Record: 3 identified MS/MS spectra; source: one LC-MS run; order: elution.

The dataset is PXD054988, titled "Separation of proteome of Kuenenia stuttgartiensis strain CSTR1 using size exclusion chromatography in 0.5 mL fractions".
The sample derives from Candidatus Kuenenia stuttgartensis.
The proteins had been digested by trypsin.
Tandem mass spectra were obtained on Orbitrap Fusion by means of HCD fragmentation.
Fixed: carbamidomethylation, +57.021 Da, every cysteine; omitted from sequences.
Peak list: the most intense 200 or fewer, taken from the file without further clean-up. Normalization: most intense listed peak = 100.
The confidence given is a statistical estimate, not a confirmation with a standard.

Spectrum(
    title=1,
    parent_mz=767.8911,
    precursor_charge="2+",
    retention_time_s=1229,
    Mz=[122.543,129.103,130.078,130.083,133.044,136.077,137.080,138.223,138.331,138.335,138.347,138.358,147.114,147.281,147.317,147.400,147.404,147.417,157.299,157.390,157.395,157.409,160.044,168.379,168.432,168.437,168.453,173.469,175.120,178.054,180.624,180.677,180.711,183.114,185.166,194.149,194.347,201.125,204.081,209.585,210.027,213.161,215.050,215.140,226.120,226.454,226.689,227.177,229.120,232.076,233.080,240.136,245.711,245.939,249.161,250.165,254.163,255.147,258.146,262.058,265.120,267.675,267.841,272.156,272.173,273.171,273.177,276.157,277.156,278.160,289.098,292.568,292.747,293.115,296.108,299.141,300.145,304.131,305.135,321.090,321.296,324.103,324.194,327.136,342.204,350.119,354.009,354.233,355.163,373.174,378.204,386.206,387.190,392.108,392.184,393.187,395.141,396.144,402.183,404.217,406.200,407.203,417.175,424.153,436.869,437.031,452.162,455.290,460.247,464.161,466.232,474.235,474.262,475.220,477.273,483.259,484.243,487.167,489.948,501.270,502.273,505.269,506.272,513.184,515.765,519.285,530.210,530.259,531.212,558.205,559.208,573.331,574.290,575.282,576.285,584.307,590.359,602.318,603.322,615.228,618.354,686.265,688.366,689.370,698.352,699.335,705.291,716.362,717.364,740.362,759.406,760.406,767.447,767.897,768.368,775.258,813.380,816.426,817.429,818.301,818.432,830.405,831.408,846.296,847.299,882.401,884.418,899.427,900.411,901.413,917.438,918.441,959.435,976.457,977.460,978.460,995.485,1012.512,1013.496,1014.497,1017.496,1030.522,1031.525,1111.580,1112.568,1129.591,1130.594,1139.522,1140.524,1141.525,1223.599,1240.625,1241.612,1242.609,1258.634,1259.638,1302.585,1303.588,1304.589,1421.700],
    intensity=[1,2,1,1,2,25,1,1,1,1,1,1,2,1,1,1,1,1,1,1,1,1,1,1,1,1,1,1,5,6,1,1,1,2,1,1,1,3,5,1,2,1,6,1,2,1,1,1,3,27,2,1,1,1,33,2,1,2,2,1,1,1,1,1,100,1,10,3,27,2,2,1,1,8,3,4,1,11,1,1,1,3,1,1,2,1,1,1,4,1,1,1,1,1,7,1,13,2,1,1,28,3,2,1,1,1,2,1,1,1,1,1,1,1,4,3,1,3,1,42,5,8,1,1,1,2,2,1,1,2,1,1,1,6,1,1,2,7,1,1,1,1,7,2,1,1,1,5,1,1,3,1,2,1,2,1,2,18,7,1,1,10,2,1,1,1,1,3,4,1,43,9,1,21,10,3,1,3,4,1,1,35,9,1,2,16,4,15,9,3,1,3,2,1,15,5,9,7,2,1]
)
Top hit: LYEVLSNNTPQEK
Match probability: 99%
Species: Kuenenia stuttgartiensis
Marked peaks: 129.10 (y1-H2O), 136.08 (immonium Y), 137.08 (immonium Y M+1), 147.11 (y1), 183.11 (int(LS-H2O)), 185.17 (int(VL-CO)), 201.13 (int(LS)), 213.16 (int(VL)), 226.12 (int(PQ)), 229.12 (int(EV)), 249.16 (a2), 250.17 (a2 M+1), 258.15 (y2-H2O), 265.12 (int(YE-CO)), 276.16 (y2), 277.16 (b2), 278.16 (b2 M+1), 293.12 (int(YE)), 324.19 (int(EVL-H2O)), 342.20 (int(EVL)), 355.16 (int(PQE)), 378.20 (a3), 386.21 (y3-H2O), 387.19 (y3-NH3), 392.18 (int(YEV)), 393.19 (int(YEV) M+1), 404.22 (y3), 406.20 (b3), 407.20 (b3 M+1), 417.18 (int(SNNT)), 477.27 (a4), 483.26 (y4-H2O), 484.24 (y4-NH3), 501.27 (y4), 502.27 (y4 M+1), 505.27 (b4), 506.27 (b4 M+1), 515.77 (y9++), 584.31 (y5-H2O), 590.36 (a5), 602.32 (y5), 603.32 (y5 M+1), 618.35 (b5), 698.35 (y6-H2O), 699.34 (y6-NH3), 716.36 (y6), 717.36 (y6 M+1), 767.90 (precursor++), 813.38 (y7-NH3), 830.41 (y7), 831.41 (y7 M+1), 899.43 (y8-H2O), 900.41 (y8-NH3), 901.41 (y8-NH3 M+1), 917.44 (y8), 918.44 (y8 M+1), 1012.51 (y9-H2O), 1013.50 (y9-NH3), 1014.50 (y9-NH3 M+1), 1017.50 (b9-NH3), 1030.52 (y9), 1031.53 (y9 M+1), 1111.58 (y10-H2O), 1112.57 (y10-NH3), 1129.59 (y10), 1130.59 (y10 M+1), 1240.63 (y11-H2O), 1258.63 (y11), 1259.64 (y11 M+1), 1421.70 (y12)

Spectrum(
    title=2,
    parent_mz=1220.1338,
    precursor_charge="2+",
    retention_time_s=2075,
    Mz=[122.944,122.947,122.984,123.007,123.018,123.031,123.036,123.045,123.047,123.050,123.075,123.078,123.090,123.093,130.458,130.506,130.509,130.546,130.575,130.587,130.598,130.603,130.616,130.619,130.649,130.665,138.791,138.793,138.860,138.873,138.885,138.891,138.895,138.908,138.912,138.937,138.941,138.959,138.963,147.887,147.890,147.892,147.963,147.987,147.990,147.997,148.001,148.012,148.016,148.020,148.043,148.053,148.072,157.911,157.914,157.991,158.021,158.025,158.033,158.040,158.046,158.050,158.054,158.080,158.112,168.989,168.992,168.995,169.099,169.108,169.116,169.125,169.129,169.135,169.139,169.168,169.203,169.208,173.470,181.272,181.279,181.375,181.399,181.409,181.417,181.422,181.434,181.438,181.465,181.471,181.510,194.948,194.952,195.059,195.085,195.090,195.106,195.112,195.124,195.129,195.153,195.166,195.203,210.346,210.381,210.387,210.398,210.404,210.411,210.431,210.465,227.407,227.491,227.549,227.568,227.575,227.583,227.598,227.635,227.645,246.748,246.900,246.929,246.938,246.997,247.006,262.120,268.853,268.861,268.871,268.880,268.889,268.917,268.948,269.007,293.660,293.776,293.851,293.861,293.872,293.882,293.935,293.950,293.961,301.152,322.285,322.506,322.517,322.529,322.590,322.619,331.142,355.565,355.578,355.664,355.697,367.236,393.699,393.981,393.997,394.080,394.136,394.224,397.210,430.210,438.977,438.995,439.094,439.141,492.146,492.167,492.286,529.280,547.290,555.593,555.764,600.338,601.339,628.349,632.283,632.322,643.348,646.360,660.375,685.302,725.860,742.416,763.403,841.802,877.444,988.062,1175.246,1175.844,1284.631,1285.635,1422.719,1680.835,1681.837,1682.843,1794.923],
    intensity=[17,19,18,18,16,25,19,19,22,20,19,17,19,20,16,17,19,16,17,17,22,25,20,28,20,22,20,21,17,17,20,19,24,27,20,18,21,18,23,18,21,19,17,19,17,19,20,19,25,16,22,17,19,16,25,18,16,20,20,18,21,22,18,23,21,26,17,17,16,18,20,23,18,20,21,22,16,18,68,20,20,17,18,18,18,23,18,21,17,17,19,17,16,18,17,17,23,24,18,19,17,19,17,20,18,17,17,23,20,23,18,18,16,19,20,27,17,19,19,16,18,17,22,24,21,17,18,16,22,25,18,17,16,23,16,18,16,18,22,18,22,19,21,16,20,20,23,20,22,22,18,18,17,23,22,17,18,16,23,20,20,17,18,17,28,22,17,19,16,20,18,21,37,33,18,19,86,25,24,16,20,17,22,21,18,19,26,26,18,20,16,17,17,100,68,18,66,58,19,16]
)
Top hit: VVFNSVLPEGIPFYNYPLDQK
Match probability: 90%
Species: Kuenenia stuttgartiensis
Marked peaks: 529.28 (b5-H2O), 547.29 (b5), 600.34 (y5), 601.34 (y5 M+1), 628.35 (b6-H2O), 646.36 (b6), 742.42 (b7-NH3), 763.40 (y6), 877.44 (y7), 1284.63 (y10), 1285.64 (y10 M+1), 1680.84 (y14), 1681.84 (y14 M+1), 1682.84 (y14 M+2)

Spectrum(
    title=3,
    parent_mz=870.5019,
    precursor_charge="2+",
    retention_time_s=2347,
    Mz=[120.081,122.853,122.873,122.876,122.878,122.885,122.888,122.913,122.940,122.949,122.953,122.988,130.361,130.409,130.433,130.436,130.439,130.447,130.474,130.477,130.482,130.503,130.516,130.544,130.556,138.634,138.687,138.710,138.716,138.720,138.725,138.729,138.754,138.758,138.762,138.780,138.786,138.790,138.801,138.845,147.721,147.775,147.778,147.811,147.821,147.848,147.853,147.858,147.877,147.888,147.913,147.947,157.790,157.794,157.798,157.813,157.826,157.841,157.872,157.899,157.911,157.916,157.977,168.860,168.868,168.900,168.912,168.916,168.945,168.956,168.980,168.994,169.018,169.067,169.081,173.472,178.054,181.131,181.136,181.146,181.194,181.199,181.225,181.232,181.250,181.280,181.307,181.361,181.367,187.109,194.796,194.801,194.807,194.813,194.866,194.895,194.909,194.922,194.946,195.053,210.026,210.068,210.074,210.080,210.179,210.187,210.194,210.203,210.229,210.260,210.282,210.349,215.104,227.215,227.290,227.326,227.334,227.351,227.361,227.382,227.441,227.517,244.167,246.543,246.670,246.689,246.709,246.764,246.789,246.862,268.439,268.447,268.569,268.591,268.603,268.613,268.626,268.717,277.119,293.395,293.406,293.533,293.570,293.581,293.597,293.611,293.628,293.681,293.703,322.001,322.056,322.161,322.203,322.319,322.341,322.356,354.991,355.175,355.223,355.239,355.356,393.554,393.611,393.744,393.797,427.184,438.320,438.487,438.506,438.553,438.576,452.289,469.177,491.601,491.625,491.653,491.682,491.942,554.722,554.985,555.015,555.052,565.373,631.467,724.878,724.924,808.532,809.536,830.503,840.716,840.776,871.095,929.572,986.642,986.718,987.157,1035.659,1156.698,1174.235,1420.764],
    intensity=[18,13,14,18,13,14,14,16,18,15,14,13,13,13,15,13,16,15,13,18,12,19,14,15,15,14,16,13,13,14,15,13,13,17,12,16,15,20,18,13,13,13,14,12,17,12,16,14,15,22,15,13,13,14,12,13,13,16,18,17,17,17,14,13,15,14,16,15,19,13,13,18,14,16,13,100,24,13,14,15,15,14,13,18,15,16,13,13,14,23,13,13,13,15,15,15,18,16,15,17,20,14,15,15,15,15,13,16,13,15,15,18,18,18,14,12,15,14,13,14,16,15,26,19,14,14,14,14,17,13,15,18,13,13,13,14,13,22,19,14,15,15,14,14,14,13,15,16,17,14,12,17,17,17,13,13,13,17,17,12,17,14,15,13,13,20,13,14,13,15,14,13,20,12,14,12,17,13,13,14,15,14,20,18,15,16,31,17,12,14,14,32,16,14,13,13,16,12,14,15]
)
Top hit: DVETFLNLPLLGAIPK
Match probability: 90%
Marked peaks: 120.08 (immonium F), 187.11 (a2), 215.10 (b2), 244.17 (y2), 427.18 (b4-H2O), 808.53 (y8), 809.54 (y8 M+1), 1035.66 (y10)